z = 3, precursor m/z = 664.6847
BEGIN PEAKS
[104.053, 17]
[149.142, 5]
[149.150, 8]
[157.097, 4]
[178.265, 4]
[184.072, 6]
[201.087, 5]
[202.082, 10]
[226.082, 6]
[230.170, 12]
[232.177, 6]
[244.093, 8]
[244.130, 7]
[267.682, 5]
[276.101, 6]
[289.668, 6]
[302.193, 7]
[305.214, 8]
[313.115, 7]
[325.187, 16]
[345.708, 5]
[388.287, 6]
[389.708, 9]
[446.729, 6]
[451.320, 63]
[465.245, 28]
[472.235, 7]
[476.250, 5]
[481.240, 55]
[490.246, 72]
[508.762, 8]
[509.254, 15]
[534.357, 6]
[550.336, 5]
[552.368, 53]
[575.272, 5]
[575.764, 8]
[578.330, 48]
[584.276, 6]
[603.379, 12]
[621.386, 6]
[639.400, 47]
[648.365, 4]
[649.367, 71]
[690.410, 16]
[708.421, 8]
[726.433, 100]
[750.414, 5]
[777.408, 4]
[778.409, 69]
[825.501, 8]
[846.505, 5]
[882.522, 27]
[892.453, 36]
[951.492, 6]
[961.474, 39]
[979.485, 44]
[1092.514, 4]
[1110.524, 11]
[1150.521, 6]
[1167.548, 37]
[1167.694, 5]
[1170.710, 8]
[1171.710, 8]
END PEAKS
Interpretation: [TMTpro]-C[Carbamidomethyl]LAENSMGVSSTK[TMTpro] (very high, 99%)
Chemical formula: C70[13C]14H144N18[15N]4O28S2; Calculated mass: 1991.0313 Da; Mass error: +0.5 ppm; Share of listed intensity explained: 70%; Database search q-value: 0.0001; Protein: Obscurin (Obscn, A2AAJ9); Protein's organism: Mus musculus; Neutral mass: 1991.032 Da; Order not shown by the fragments: none
Identified fragments: 726.433 y4, 649.367 b3, 778.409 b4, 451.320 y1, 552.368 y2, 578.330 b2, 639.400 y3, 979.485 b6, 961.474 b6-18, 1167.548 b8, 892.453 b5, 465.245 b1, 882.522 y6, 104.053 M immonium, 1110.524 b7, 202.082 int. NS, 305.214 whole tag, 825.501 y5, 708.421 y4-18, 244.093 int. EN, 244.130 int. GVS, 276.101 int. SMG, 951.492 a6, 184.072 int. NS-18, 621.386 y3-18, 534.357 y2-18, 226.082 int. EN-18, 1150.521 b8-17, 750.414 a4, 201.087 int. AE, 267.682 y2-18(2+), 550.336 a2, 157.097 int. GV, 1092.514 b7-18

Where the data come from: The material is from Mus musculus. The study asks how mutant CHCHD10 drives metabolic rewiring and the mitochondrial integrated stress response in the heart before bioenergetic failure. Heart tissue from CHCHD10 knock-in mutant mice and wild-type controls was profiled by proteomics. Experimental condition: material: heart. Proteins were cut into peptides with trypsin. Peptides were fragmented with HCD and the spectra were recorded on Orbitrap Fusion Lumos.